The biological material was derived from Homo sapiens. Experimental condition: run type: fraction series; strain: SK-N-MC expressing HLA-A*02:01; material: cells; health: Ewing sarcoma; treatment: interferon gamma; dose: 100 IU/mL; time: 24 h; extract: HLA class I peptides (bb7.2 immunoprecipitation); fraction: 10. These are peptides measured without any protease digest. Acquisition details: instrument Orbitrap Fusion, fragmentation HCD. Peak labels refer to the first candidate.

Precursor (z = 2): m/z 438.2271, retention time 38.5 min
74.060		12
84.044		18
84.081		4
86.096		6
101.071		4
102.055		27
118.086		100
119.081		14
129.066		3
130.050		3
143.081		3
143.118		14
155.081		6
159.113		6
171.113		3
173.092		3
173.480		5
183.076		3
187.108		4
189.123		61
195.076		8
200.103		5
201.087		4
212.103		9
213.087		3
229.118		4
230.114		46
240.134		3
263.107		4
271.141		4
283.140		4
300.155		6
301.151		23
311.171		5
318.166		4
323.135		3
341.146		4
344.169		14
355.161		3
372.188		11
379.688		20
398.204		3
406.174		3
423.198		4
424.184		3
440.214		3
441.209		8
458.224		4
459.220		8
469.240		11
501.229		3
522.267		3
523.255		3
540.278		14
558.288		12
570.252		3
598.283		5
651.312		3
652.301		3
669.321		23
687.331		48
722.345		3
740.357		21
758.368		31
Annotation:
74.060	a1
84.044	immonium E-H2O
101.071	immonium Q
102.055	immonium E
118.086	y1
143.081	internal AA
159.113	internal SV-CO
171.113	y2-H2O
173.092	internal EA-CO
183.076	internal EA-H2O
187.108	internal SV
189.123	y2
200.103	internal QA
201.087	internal EA
212.103	b2-H2O
213.087	b2-NH3
229.118	internal VE
230.114	b2
271.141	internal QAA
283.140	b3-H2O
300.155	y3-H2O
301.151	b3
318.166	y3
355.161	b4-NH3
372.188	b4
441.209	b5-H2O
459.220	b5
540.278	b6-H2O
558.288	b6
669.321	b7-H2O
687.331	b7
740.357	b8-H2O
758.368	b8
Best match: TQAASVEAV (very high)
Mods: none; Calculated mass: 874.4396 Da; Share of listed intensity explained: 75%; Bond coverage: 7 of 8; Source protein: DNA polymerase delta subunit 2 (POLD2, P49005); Position in protein: 268-276; Taxon: Homo sapiens; Neutral mass: 874.440 Da; Order not fixed by the main ion series: T1-Q2